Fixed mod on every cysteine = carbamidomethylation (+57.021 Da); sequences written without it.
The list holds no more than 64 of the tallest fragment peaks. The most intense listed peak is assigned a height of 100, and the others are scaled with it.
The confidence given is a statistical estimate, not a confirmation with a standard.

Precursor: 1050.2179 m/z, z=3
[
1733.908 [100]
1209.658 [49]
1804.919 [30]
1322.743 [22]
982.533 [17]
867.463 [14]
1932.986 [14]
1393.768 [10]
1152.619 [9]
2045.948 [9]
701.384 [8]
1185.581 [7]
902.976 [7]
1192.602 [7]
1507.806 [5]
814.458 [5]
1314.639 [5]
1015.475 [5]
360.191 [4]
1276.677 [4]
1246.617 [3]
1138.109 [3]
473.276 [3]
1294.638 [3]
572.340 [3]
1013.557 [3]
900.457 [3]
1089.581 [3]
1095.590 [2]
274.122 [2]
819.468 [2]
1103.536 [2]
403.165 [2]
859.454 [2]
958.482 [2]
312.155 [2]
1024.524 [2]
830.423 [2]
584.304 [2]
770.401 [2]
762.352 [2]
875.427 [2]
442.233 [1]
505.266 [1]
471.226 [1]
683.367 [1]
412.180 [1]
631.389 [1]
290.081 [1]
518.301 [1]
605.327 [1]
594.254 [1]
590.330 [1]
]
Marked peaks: 1733.908: y16; 1209.658: y11; 1804.919: y17; 1322.743: y12; 982.533: y8; 867.463: y16++; 1932.986: y18; 1393.768: y13; 1152.619: y10; 701.384: int PVYLVE; 902.976: y17++; 1192.602: y11-NH3; 1507.806: y14; 360.191: int PVY; 473.276: int PVYL; 572.340: int PVYLV; 1095.590: y9; 274.122: b2; 819.468: y7; 1103.536: b9; 403.165: b3; 958.482: y18-NH3++; 762.352: b6; 875.427: b7; 505.266: int YLVE; 412.180: int APEN; 631.389: y5; 290.081: int CE; 518.301: y4; 605.327: y11++
Putative IDs:
1. LCEPVYLVEIQAPENALGGIYSTLNTKR - almost certain
Modified residues: only the fixed ones | Elemental formula: C140H226N36O44S | Precursor mass error: +1.4 ppm | Share of listed intensity explained: 82% | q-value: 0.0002

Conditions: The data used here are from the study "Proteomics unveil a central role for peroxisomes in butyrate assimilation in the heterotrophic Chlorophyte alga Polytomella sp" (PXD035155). Sample source (organism): Polytomella sp. SAG 198.80. Experimental condition: strain: SAG 198.80; material: cells; medium: HBP medium with butyrate (1 gC/L); time: exponential growth phase. The digest was prepared with trypsin. Mass spectrometer used: Q Exactive HF.